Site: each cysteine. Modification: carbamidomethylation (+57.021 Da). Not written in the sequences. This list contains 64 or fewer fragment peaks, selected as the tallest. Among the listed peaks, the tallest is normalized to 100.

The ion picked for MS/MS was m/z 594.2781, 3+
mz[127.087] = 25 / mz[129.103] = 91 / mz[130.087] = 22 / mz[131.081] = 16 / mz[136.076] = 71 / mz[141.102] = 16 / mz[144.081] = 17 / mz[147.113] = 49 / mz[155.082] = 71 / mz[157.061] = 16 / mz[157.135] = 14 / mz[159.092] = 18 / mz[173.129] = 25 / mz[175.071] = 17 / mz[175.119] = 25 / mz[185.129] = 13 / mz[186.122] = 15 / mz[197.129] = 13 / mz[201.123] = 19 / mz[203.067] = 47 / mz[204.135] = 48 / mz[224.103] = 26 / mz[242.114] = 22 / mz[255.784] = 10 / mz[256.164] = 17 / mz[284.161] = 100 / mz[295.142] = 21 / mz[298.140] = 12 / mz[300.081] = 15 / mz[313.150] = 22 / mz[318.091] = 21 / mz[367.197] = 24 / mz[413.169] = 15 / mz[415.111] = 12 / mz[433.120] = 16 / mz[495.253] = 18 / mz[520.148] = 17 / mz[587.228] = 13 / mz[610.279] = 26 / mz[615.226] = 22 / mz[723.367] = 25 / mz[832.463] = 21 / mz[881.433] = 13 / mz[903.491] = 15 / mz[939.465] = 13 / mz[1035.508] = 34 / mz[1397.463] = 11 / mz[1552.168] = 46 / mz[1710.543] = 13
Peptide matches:
  SDDDSIIPGSAIDQYGK (99%)
Modified residues: none
Calculated monoisotopic mass: 1779.8163 Da
Precursor mass error: -2.1 ppm
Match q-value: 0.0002
Source protein: Methyltransferase (SMACR_01942, A0A8S8ZGM6)
Neutral mass: 1779.812 Da
Order not fixed by the main ion series: S1-D2, P8-G9, S10-A11
Fragment assignments: 147.113 is y1; 204.135 is y2; 367.197 is y3; 495.253 is y4; 610.279 is y5; 723.367 is y6; 881.433 is y8; 1035.508 is y10; 203.067 is b2; 318.091 is b3; 433.120 is b4; 520.148 is b5; 129.103 is y1-H2O; 130.087 is y1-NH3; 186.122 is y2-H2O; 300.081 is b3-H2O; 415.111 is b4-H2O; 615.226 is b6-H2O; 175.071 is a2; 224.103 is PGS-H2O internal; 242.114 is PGS internal; 313.150 is PGSA internal; 136.076 is Y immonium

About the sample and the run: This one is from Sordaria macrospora. Sample conditions: material: mycelium, biotin affinity-enriched proteins; medium: Biomalt maize medium. Proteins were digested with trypsin. Instrument used: Q Exactive HF. Peaks come from MaxQuant's processed lists, in which most multiply charged fragments are given as 1+.